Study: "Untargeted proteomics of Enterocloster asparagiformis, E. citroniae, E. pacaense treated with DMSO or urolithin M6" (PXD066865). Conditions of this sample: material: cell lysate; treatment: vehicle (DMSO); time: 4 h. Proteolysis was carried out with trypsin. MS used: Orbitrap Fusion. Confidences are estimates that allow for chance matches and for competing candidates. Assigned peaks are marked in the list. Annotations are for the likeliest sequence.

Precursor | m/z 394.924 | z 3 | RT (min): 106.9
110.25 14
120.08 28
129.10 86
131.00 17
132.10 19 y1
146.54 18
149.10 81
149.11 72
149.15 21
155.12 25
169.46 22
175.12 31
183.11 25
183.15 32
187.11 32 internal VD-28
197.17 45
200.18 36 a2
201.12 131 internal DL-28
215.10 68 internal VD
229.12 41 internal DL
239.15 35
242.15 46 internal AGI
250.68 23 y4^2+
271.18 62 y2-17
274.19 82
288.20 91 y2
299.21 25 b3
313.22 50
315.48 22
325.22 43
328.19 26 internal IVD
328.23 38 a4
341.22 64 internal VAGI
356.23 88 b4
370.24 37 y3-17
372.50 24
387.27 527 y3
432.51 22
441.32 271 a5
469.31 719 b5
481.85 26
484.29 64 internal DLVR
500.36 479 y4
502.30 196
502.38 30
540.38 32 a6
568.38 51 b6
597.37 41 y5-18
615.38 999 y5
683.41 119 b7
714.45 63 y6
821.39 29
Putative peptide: KVAGIVDLVRL 99%
Molecular formula: C54H99N15O14
Share of listed intensity explained: 80%
Bond coverage: 8 of 10
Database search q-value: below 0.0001
Protein's organism: Enterocloster hominis
Stretches of unproven order: K1-A3